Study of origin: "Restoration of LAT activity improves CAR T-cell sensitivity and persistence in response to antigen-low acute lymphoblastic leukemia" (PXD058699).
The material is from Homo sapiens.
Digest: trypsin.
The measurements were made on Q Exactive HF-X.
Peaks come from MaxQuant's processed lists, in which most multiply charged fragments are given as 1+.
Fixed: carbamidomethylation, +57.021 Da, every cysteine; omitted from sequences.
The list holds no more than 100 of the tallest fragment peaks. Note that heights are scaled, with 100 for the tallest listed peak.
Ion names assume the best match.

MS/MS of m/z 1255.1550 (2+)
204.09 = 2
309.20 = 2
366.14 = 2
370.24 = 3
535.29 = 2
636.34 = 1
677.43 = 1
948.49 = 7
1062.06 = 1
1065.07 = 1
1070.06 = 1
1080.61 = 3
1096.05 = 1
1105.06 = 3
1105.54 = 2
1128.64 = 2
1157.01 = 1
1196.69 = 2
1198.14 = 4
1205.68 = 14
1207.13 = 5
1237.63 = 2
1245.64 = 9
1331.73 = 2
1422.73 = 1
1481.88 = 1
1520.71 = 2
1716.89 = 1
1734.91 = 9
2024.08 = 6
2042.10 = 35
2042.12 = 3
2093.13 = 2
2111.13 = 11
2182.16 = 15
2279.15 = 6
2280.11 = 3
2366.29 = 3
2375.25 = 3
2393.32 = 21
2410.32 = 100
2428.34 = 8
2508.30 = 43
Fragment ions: y_3 +AGR[Label:13C(6)] (309.20), y_5 +PE (535.29), y_6 +T (636.34), y_9 +PSQ (948.49), y_10 +K[Label:2H(4)] (1080.61), y_16 (1734.91), y_19 +PPL (2042.10), y_20^2+ +S[Phospho] (1105.06), y_16-H2O (1716.89), y_19-H2O (2024.08), y_20-H3PO4 (2111.13), y_20-H2O^2+ (1096.05), y_21-H3PO4 (2182.16), b_4-H3PO4 (370.24), b_7-H3PO4 (677.43), b_13-H3PO4 (1331.73)
Top hit: K[Label:2H(4)]PAS[Phospho]PPLPATQQEK[Label:2H(4)]PSQTPEAGR[Label:13C(6)] 90%
Mods: a SILAC label on K1, phosphorylation on S4, a SILAC label on K14 and a heavy SILAC label on R23
Monoisotopic mass: 2508.2921 Da
Explained intensity: 30%
Bonds covered: 8 of 22
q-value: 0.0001
Protein match: Capping protein-inhibiting regulator of actin dynamics (CRACD, Q6ZU35)
Location: 1039-1061
Protein's organism: Homo sapiens
Precursor neutral mass: 2508.295 Da
Order not shown by the fragments: K1-A3, P5-L7, P8-E13, P15-Q17, P19-E20, A21-R23